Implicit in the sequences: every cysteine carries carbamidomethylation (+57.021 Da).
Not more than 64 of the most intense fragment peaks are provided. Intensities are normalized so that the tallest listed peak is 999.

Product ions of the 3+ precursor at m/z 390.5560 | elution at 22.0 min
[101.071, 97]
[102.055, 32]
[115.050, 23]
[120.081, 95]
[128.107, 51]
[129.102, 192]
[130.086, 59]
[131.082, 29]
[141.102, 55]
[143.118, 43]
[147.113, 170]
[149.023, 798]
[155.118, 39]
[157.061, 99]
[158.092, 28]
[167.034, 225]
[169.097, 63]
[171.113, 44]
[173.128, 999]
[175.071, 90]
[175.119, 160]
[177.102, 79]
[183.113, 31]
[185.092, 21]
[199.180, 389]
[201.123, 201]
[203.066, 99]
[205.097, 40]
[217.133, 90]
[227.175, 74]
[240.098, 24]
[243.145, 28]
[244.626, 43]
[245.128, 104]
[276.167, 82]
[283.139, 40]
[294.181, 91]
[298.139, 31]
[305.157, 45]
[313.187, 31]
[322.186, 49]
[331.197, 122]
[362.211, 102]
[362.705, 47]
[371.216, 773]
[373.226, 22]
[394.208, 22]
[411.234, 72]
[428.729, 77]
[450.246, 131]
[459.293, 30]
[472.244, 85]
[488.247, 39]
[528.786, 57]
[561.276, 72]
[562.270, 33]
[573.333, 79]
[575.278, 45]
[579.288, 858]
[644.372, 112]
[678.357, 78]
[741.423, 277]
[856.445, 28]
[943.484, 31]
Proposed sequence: LLSDPANKPSK, 99%
Elemental formula: C51H88N14O17; Theoretical neutral mass: 1168.6452 Da; Observed mass: 1168.646 Da; Residues whose order the peaks leave open: P9-S10
Peak assignments:
y1-H2O 129.102
y1-NH3 130.086
y1 147.113
a2 199.180
b2 227.175
internal PAN 283.139
y3-H2O 313.187
y3 331.197
y7-H2O^2+ 362.211
y7-NH3^2+ 362.705
y7^2+ 371.216
internal PANK 411.234
y8^2+ 428.729
y4 459.293
y9^2+ 472.244
y10^2+ 528.786
y5 573.333
y6 644.372
y7 741.423
y8 856.445
y9 943.484

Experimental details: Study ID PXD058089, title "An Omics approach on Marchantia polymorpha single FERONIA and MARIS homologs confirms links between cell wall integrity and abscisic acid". Sample source (organism): Marchantia polymorpha. The protein sample was treated with trypsin for digestion. Instrument and fragmentation method: Q Exactive Plus, HCD.